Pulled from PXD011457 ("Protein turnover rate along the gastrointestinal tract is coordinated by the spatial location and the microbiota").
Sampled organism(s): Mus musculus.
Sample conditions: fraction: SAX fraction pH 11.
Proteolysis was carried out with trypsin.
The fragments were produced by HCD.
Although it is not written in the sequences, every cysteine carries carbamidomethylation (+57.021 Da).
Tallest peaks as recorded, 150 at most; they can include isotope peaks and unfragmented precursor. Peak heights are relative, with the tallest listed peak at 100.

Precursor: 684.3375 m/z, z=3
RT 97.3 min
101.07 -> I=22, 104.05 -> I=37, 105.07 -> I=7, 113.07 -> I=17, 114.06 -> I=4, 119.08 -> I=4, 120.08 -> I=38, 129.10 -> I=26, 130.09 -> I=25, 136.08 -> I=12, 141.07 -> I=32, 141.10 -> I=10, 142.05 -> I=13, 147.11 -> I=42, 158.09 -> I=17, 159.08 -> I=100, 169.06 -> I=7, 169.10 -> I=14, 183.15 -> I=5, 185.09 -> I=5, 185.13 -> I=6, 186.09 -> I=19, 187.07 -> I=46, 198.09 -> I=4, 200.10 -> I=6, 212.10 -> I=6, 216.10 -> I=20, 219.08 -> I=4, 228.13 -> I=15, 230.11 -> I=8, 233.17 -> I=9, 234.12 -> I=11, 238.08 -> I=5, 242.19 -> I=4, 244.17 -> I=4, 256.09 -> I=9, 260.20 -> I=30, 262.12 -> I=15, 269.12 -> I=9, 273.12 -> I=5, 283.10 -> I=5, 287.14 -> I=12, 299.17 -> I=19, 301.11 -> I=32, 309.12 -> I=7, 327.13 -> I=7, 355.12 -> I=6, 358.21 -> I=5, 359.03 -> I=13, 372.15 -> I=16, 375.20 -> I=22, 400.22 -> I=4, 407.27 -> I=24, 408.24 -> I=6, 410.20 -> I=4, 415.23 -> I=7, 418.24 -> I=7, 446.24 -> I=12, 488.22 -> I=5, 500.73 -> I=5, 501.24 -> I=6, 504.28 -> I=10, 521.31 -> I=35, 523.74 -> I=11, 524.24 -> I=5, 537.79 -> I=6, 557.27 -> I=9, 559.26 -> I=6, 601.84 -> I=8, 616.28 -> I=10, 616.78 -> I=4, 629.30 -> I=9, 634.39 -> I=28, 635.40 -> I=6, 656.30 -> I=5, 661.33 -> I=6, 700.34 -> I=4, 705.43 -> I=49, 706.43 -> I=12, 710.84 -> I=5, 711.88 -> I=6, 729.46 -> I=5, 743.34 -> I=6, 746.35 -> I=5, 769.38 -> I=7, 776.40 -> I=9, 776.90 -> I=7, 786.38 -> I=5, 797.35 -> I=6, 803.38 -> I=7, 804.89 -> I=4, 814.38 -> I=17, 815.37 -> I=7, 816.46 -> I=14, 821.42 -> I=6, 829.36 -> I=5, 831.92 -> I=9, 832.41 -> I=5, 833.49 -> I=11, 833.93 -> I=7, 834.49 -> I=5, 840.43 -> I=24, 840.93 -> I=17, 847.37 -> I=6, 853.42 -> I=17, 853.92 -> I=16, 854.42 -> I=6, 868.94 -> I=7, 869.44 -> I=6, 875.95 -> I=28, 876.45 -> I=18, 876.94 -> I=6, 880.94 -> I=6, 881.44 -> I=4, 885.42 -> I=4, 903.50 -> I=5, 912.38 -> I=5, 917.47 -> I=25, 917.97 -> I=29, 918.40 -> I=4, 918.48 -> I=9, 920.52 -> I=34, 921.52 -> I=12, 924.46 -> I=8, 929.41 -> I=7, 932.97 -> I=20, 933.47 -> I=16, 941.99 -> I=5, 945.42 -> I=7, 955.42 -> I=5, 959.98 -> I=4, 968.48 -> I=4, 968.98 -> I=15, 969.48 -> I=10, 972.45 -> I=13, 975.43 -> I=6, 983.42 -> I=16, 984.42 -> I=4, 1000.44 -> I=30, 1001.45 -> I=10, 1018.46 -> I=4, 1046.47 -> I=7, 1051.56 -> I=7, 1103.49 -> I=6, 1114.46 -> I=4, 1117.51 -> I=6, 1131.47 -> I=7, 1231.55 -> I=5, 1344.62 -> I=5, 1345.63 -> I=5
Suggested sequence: N[Deamidated]ANAQERSGAMSQALNFIK, probability 55%; alternatively NAN[Deamidated]AQERSGAMSQALNFIK, probability 35%
Source protein: Villin-1 (Vil1, Q62468); Position in protein: 302-320
Ions assigned under the best match: 147.11 = y1 +K | 260.20 = y2 +I | 407.27 = y3 +F | 521.31 = y4 +N | 634.39 = y5 +L | 705.43 = y6 +A | 833.49 = y7 +Q | 920.52 = y8 +S | 1051.56 = y9 +M | 711.88 = y13++ | 776.40 = y14++ +E | 840.43 = y15++ +Q | 875.95 = y16++ +A | 932.97 = y17++ +N | 968.48 = y18++ +A | 187.07 = b2 +N[Deamidated]A | 301.11 = b3 +N | 372.15 = b4 +A | 929.41 = b9 | 1000.44 = b10 +A | 500.73 = b10++ | 129.10 = y1-H2O | 130.09 = y1-NH3 | 242.19 = y2-H2O | 504.28 = y4-NH3 | 816.46 = y7-NH3 | 903.50 = y8-NH3 | 831.92 = y15-NH3++ | 924.46 = y17-NH3++ | 959.98 = y18-NH3++ | 169.06 = b2-H2O | 283.10 = b3-H2O | 355.12 = b4-NH3 | 912.38 = b9-NH3 | 983.42 = b10-NH3 | 1114.46 = b11-NH3 | 159.08 = a2 | 273.12 = a3 | 972.45 = a10 | 158.09 = AN-CO internal | 185.13 = AL internal | 186.09 = AN internal | 198.09 = SQ-H2O internal | 200.10 = AQ internal | 216.10 = SQ internal | 219.08 = MS internal | 228.13 = LN internal | 234.12 = NF-CO internal | 262.12 = NF internal | 269.12 = SQA-H2O internal | 287.14 = SQA internal | 299.17 = ALN internal | 375.20 = LNF internal | 400.22 = SQAL internal | 446.24 = ALNF internal | 501.24 = QERS internal | 101.07 = imm Q | 104.05 = imm M | 120.08 = imm F | 635.40 = y5 isotope | 706.43 = y6 isotope | 776.90 = y14++ isotope | 834.49 = y7 isotope | 840.93 = y15++ isotope | 876.45 = y16++ isotope | 921.52 = y8 isotope | 933.47 = y17++ isotope | 984.42 = b10-NH3 isotope | 1001.45 = b10 isotope